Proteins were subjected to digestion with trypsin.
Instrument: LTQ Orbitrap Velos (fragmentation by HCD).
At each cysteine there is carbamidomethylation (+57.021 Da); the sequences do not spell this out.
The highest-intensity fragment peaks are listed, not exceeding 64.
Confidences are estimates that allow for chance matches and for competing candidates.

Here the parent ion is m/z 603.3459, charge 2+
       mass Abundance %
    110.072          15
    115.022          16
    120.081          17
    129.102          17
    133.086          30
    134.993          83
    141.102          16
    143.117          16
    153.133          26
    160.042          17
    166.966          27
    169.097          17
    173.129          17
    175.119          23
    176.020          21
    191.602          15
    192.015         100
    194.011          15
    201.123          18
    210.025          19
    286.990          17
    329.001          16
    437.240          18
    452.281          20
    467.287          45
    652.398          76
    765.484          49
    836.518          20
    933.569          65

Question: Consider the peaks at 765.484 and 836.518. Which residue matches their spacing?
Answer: Delta = 71.034; match: alanine (A) (residue mass 71.037).

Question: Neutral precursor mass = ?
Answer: 1204.677 Da. Working: subtract the proton mass 1.00728 from the m/z, then multiply by 2.

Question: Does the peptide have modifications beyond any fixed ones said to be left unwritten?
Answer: Yes; a heavy SILAC label on K12.

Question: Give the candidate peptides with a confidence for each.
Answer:
1. ASNPALSLDALK[Label:13C(6)] | near certain

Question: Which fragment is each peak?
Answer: 652.398 -> y6 | 933.569 -> y9 | 765.484 -> y7 | 467.287 -> y9²⁺ | 153.133 -> y1 | 836.518 -> y8 | 452.281 -> y4

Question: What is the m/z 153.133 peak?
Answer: Ion: y1. m/z: 153.133. Corresponds to the last residue (K), charge 1+.

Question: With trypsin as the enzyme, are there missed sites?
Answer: None.

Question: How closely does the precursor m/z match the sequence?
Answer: Expected m/z 603.3452; deviation +1.1 ppm.